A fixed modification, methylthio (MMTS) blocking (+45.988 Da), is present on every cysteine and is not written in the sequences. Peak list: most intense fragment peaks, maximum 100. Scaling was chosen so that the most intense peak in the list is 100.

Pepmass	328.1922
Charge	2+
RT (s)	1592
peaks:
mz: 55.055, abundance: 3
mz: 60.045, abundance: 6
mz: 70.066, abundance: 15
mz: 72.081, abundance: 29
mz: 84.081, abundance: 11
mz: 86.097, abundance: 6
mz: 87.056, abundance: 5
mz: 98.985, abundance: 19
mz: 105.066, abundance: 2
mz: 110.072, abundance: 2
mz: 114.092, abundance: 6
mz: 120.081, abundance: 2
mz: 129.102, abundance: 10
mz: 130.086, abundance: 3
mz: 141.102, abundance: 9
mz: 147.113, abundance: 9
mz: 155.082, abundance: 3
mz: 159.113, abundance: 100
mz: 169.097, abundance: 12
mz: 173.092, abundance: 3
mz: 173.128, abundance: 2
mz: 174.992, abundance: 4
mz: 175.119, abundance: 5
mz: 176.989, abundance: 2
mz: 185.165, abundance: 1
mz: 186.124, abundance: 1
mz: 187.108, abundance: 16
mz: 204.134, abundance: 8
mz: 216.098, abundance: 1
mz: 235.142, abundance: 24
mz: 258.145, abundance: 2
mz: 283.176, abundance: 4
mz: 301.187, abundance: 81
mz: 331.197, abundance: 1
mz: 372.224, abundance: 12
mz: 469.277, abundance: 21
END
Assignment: SVPAPGK
Certainty: 99%
Modifications: none
Elemental formula: C29H50N8O9
Calculated monoisotopic mass: 654.3701 Da
Bonds covered: 5 of 6
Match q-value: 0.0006
Protein match: Fatty acid synthase subunit alpha (FAS2, P19097)
Residues: 1417-1423
Assigned peaks:
- 147.113: y1
- 204.134: y2
- 301.187: y3
- 372.224: y4
- 469.277: y5
- 235.142: y5^2
- 187.108: b2
- 129.102: y1-18
- 130.086: y1-17
- 186.124: y2-18
- 283.176: y3-18
- 169.097: b2-18
- 60.045: a1
- 159.113: a2
- 155.082: int(PG)
- 70.066: imm(P)
- 72.081: imm(V)
- 84.081: imm(K-17)

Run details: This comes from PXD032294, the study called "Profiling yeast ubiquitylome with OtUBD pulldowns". organism=Saccharomyces cerevisiae. Yeast grown in YPD to mid-log phase and lysed by cryogrinding with NEM. Lysate was native or urea-denatured, then pulled down with OtUBD or control resin and eluted with glycine pH 2.5. Proteins were MMTS-alkylated, trypsin-digested and analysed by LC-MS/MS on a Q Exactive. Enzymatic digestion was performed using trypsin. Measurements were performed with Q Exactive as the instrument.